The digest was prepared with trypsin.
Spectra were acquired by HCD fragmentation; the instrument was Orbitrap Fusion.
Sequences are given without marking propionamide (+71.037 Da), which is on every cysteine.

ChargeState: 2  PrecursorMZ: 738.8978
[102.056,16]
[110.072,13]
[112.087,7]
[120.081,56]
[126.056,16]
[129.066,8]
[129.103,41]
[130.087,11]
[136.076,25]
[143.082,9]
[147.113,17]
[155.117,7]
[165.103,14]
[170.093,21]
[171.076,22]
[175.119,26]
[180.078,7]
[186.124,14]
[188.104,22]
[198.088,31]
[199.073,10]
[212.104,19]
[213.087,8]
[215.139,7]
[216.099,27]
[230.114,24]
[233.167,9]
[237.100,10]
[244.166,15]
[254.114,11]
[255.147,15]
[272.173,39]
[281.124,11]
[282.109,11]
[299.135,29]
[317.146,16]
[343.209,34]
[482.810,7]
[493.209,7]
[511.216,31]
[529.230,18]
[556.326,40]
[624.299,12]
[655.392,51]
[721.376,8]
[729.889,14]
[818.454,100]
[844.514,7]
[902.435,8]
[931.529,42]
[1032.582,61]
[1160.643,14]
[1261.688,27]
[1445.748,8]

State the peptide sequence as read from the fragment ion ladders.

A precursor at m/z 738.8978 with charge 2+ means a neutral mass of 1475.781 Da.

y series | from C-terminus | start H2O + H+ (19.018):
y1 175.119: +156.101 = R
y2 272.173: +97.054 = P
y3 343.209: +71.036 = A
y5 556.326: +213.117 = possibly G + R, or N + V (order not shown)
y6 655.392: +99.066 = V
y7 818.454: +163.062 = Y
y8 931.529: +113.075 = L/I
y9 1032.582: +101.053 = T
y10 1160.643: +128.061 = Q
y11 1261.688: +101.045 = T
Subtracting the last y ion from MH+: 215.10 = possibly N + T, or Q + S (order not shown)

The b ions, taken from the N-terminus, build up from a proton (1.007):
b2 216.099: +215.092 = possibly N + T, or Q + S (order not shown)
b3 317.146: +101.047 = T

The steps fix {215.092}TQTLYV{213.117}APR, where a mass stands for residues that they leave open. L = Leu or Ile.

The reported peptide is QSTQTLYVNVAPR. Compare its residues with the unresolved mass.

215.092: QS, 215.091 by calculation
213.117: NV, 213.111 by calculation
Whole peptide: calculated 1475.773 Da, measured 1475.781.

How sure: very strong
Peak assignments: immonium R-NH3 112.09; immonium Y 136.08; y1 175.12; a2 188.10; b2-H2O 198.09; b2-NH3 199.07; int TQ-H2O 212.10; int TL 215.14; b2 216.10; int TQ 230.11; y2-NH3 255.15; y2 272.17; b3-H2O 299.14; b3 317.15; y3 343.21; b5-NH3 529.23; y5 556.33; y6 655.39; prec-H2O^2 729.89; y7 818.45; y8 931.53; y9 1032.58; y10 1160.64; y11 1261.69